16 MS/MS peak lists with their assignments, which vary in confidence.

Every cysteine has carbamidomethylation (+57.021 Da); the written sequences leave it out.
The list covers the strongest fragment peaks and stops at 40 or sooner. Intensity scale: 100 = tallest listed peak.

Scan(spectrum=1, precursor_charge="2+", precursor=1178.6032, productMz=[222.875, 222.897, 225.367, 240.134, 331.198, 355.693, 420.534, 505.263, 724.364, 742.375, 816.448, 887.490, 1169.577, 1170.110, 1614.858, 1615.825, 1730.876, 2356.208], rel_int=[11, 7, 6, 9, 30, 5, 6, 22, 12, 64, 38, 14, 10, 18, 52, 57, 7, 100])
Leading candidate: ELQKQDPSGATSVQAPTISSPSK (60%)
Peak annotations: 331.198 (y3), 505.263 (y5), 724.364 (b6-H2O), 742.375 (b6), 816.448 (y8), 887.490 (y9), 2356.208 (parent)

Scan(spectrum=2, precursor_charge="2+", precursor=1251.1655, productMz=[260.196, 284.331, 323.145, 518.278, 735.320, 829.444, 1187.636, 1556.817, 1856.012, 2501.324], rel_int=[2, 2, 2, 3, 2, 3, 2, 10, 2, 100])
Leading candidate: IGITCRQPFLGALEWIQEEIK (90%)
Explained intensity: 95%; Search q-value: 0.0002
Peak annotations: 260.196 (y2), 518.278 (y4), 829.444 (b7), 1187.636 (y9), 1556.817 (b14), 1856.012 (b16), 2501.324 (parent)

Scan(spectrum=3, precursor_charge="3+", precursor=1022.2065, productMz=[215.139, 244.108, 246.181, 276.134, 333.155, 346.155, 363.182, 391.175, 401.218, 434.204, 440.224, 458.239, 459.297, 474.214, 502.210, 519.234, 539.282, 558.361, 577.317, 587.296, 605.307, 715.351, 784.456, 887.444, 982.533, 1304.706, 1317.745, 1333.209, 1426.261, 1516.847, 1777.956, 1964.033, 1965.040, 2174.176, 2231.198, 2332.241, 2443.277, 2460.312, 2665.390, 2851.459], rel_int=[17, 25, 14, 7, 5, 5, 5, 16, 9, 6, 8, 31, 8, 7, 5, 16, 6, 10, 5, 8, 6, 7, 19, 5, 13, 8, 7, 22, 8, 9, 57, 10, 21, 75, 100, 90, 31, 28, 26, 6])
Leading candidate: TIWGFQTGPLWGGFAQYTRLPEVNVVK (99%)
Explained intensity: 86%; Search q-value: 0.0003
Peak annotations: 215.139 (b2), 244.108 (internal WG), 246.181 (y2), 276.134 (internal FQ), 333.155 (internal GFQ), 391.175 (internal WGF), 401.218 (b3), 434.204 (internal GFQT), 440.224 (b4-H2O), 458.239 (b4), 459.297 (y4), 519.234 (internal WGFQ), 539.282 (internal PEVNV), 558.361 (y5), 577.317 (a5), 587.296 (b5-H2O), 605.307 (b5), 715.351 (b6-H2O), 784.456 (y7), 1317.745 (y11), 1516.847 (y13), 1777.956 (y16), 1964.033 (y17), 1965.040 (y17 isotope), 2174.176 (y19), 2231.198 (y20), 2332.241 (y21), 2443.277 (y22-NH3), 2460.312 (y22)

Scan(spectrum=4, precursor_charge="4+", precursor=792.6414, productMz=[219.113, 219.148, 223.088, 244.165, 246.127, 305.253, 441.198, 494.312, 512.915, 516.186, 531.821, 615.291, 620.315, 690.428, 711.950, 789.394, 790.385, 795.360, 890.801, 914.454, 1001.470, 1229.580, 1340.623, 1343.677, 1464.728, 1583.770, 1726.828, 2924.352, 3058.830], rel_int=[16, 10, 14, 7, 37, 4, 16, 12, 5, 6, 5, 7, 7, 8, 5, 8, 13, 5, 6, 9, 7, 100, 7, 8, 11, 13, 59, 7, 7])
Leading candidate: FADEGRIPDIDIVFDGADQIDGRFNMIK (90%)
Explained intensity: 57%; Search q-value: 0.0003
Peak annotations: 219.113 (b2), 441.198 (internal PDID), 615.291 (b11++), 789.394 (b7), 790.385 (y14++), 1001.470 (b9), 1229.580 (b11), 1464.728 (y13), 1726.828 (y15)

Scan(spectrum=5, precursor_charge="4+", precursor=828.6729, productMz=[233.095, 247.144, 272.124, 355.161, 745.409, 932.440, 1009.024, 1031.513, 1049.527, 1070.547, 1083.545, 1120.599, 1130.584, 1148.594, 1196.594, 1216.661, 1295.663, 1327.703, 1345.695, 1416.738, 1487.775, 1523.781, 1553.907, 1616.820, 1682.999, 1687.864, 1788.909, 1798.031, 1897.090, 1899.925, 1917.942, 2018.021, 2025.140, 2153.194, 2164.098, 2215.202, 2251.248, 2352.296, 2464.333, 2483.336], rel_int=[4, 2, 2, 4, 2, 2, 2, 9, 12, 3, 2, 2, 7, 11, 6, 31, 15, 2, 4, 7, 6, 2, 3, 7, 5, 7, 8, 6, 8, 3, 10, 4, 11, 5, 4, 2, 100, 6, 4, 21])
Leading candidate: VPVLDGHTETVFVETAEAAEPEDVKKEMLK (90%)
Explained intensity: 44%; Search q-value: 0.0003
Peak annotations: 247.144 (internal VF), 272.124 (internal AEA), 1009.024 (y18++), 1031.513 (b10-H2O), 1049.527 (b10), 1120.599 (a11), 1130.584 (b11-H2O), 1148.594 (b11), 1216.661 (y10), 1295.663 (b12), 1327.703 (y11-H2O), 1345.695 (y11), 1416.738 (y12), 1487.775 (y13), 1523.781 (b14), 1616.820 (y14), 1687.864 (y15), 1788.909 (y16), 1899.925 (y17-H2O), 1917.942 (y17), 2164.098 (y19)

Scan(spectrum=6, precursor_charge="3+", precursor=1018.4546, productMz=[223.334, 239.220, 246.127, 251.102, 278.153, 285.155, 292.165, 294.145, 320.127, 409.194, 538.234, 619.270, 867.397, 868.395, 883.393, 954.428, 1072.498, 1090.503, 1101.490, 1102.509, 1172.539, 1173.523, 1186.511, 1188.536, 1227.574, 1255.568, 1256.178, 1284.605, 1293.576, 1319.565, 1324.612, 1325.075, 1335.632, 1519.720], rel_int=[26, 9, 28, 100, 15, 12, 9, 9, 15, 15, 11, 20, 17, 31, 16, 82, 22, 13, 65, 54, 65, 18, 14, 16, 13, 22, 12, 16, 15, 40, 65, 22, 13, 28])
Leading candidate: DYKPDRPMSPFGQNTM[+15.9949]AFSSIEEMMK (90%)
Explained intensity: 58%; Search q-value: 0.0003
Peak annotations: 251.102 (a2), 278.153 (y2), 292.165 (internal YK), 320.127 (internal TM[+15.9949]A), 409.194 (y3), 538.234 (y4), 619.270 (b5), 867.397 (y7), 954.428 (y8), 1072.498 (b9-H2O), 1090.503 (b9), 1101.490 (y9), 1172.539 (y10), 1255.568 (y11-CH4SO), 1319.565 (y11), 1519.720 (b13)

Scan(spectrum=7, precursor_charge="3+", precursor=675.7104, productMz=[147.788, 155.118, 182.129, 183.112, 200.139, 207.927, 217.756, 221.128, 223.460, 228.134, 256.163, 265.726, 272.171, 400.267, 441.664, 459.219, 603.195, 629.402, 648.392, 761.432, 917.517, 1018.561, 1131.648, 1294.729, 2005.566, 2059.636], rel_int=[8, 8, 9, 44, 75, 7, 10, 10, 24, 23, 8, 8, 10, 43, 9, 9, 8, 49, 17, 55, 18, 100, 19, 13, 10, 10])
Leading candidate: QVFTLAAYITGVFVDKPR (90%)
Explained intensity: 62%; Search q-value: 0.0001
Peak annotations: 200.139 (a2), 228.134 (b2), 256.163 (internal LAA), 272.171 (y2), 400.267 (y3), 459.219 (b4-NH3), 761.432 (y6), 917.517 (y8), 1018.561 (y9), 1131.648 (y10), 1294.729 (y11)

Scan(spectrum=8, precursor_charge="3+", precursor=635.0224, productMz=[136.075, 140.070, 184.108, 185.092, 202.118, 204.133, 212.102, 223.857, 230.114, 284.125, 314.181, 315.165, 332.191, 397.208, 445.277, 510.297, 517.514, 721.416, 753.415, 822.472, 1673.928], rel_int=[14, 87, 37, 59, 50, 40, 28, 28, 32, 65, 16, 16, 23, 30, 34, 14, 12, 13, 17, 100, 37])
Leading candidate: QTPADLIDKVTYLIQGK (90%)
Explained intensity: 68%; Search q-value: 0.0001
Peak annotations: 136.075 (immonium Y), 202.118 (a2), 204.133 (y2), 212.102 (b2-H2O), 230.114 (b2), 284.125 (internal PAD), 314.181 (y3-H2O), 315.165 (y3-NH3), 332.191 (y3), 397.208 (internal PADL), 445.277 (y4), 721.416 (y6), 753.415 (y13++), 822.472 (y7), 1673.928 (y15)

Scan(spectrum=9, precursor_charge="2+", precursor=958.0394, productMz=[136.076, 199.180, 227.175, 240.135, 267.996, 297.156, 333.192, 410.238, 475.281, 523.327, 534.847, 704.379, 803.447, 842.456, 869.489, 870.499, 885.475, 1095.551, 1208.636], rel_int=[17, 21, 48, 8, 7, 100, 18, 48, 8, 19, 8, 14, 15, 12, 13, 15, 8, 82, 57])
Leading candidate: LLAPAQLLYEVGNSIWK (90%)
Explained intensity: 86%; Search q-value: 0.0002
Peak annotations: 136.076 (immonium Y), 199.180 (a2), 227.175 (b2), 240.135 (internal APA), 297.156 (internal PAQ), 333.192 (y2), 410.238 (internal PAQL), 523.327 (internal PAQLL), 704.379 (y6), 803.447 (y7), 1095.551 (y9), 1208.636 (y10)

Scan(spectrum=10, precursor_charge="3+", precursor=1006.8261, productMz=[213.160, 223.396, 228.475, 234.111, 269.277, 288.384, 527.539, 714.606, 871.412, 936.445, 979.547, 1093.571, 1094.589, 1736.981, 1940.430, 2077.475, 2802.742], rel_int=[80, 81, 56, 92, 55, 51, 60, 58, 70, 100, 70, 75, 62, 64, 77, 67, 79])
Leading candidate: VIPTHKNCGEGLNDDQFNSFEKELVK (60%)
Peak annotations: 213.160 (b2), 979.547 (y8), 1093.571 (y9)

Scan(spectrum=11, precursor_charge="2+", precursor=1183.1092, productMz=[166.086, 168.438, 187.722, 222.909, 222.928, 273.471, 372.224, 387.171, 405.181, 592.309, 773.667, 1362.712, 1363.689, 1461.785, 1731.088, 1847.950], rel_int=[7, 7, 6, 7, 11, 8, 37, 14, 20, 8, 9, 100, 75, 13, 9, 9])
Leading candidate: VM[+15.9949]SALGTDLVPSSILCIGYPQK (90%)
Explained intensity: 59%; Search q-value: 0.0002
Peak annotations: 372.224 (y3), 387.171 (b4-H2O), 405.181 (b4), 592.309 (y5), 1362.712 (y12), 1461.785 (y13), 1847.950 (y17)

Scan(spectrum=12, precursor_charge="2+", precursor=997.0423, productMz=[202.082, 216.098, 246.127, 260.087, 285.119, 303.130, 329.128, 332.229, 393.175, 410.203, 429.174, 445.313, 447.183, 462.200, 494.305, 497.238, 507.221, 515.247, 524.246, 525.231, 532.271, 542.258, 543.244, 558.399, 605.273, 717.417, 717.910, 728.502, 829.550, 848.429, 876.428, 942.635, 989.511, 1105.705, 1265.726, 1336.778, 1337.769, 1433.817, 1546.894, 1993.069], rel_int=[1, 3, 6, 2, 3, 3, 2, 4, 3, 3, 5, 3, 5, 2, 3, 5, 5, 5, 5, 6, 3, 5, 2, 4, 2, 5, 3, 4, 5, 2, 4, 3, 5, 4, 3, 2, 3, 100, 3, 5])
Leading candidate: GSTNSLPACYLTGLLLGKK (99%)
Explained intensity: 72%; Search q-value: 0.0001
Peak annotations: 202.082 (internal NS), 216.098 (internal TN), 285.119 (internal STN-H2O), 303.130 (internal STN), 329.128 (internal PAC), 332.229 (y3), 429.174 (b5-H2O), 445.313 (y4), 447.183 (b5), 542.258 (b6-H2O), 543.244 (b6-NH3), 558.399 (y5), 605.273 (internal PACYL), 717.417 (y13++), 728.502 (y7), 829.550 (y8), 942.635 (y9), 1105.705 (y10), 1265.726 (y11), 1433.817 (y13), 1546.894 (y14), 1993.069 (parent)

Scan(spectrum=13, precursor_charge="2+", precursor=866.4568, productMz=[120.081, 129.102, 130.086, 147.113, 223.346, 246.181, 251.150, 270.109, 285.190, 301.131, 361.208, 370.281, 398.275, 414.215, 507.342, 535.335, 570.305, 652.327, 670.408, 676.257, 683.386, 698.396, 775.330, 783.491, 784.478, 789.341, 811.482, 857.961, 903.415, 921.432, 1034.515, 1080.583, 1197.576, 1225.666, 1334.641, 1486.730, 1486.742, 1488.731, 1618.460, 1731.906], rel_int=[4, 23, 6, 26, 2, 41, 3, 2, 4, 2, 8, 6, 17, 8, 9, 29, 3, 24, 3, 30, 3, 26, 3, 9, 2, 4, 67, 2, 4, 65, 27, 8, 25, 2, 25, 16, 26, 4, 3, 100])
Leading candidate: KGVLHYLPGDGSFDVK (99%)
Explained intensity: 87%; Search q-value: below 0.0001
Peak annotations: 120.081 (immonium F), 129.102 (y1-H2O), 130.086 (y1-NH3), 147.113 (y1), 246.181 (y2), 251.150 (internal LH), 270.109 (internal PGD), 285.190 (b3), 301.131 (internal HY), 361.208 (y3), 370.281 (a4), 398.275 (b4), 414.215 (internal LHY), 507.342 (a5), 535.335 (b5), 652.327 (y6), 698.396 (b6), 783.491 (a7), 811.482 (b7), 903.415 (y9-H2O), 921.432 (y9), 1034.515 (y10), 1080.583 (b10), 1197.576 (y11), 1334.641 (y12), 1486.730 (b14), 1731.906 (parent)

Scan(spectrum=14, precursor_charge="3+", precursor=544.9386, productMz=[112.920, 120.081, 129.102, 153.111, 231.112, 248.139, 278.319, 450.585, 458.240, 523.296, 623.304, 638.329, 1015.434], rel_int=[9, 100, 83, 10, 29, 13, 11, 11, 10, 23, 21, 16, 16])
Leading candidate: QFLTKDDFDGYRK (90%)
Explained intensity: 71%; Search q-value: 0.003
Peak annotations: 120.081 (immonium F), 129.102 (y1-H2O), 248.139 (a2), 523.296 (y4), 638.329 (y5), 1015.434 (y8)

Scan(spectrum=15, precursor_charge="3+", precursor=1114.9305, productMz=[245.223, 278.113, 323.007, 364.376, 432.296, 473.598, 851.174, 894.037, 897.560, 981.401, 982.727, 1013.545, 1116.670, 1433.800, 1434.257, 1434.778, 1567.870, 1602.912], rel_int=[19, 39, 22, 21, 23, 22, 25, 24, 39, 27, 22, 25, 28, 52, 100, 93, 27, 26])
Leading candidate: YNAKPGQLPYILMGDKAIEDLDVRPGDIIK (60%)
Peak annotations: 278.113 (b2), 897.560 (y8), 1433.800 (y26++)

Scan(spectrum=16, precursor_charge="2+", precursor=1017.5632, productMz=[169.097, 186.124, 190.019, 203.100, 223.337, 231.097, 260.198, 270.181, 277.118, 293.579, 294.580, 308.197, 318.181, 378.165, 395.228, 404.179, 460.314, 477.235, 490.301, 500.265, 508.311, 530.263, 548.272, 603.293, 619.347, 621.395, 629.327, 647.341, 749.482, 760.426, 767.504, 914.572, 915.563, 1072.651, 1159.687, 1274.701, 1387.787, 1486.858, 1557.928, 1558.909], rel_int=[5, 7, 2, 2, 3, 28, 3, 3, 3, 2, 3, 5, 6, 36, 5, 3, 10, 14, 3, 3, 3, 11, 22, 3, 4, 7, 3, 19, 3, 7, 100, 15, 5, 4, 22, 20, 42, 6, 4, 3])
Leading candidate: TEFVAVIDSSAFPPLSIIK (99%)
Explained intensity: 84%; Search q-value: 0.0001
Peak annotations: 203.100 (a2), 231.097 (b2), 260.198 (y2), 270.181 (internal VAV), 277.118 (internal EF), 308.197 (internal PPL), 318.181 (internal FVA), 378.165 (b3), 395.228 (internal PPLS), 460.314 (y4), 477.235 (b4), 508.311 (internal PPLSI), 530.263 (b5-H2O), 548.272 (b5), 619.347 (a6), 621.395 (internal PPLSII), 629.327 (b6-H2O), 647.341 (b6), 760.426 (b7), 767.504 (y7), 914.572 (y8), 1072.651 (y10), 1274.701 (y12), 1387.787 (y13), 1486.858 (y14)

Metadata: This sample is of Nitrososphaera viennensis EN76 origin. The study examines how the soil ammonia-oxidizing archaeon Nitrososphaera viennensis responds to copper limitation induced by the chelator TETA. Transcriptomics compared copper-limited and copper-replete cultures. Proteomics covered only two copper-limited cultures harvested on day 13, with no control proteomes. Proteolytic enzyme: trypsin. Measured on Q Exactive Plus. Charge deconvolution was applied to those fragments whose charge was readable.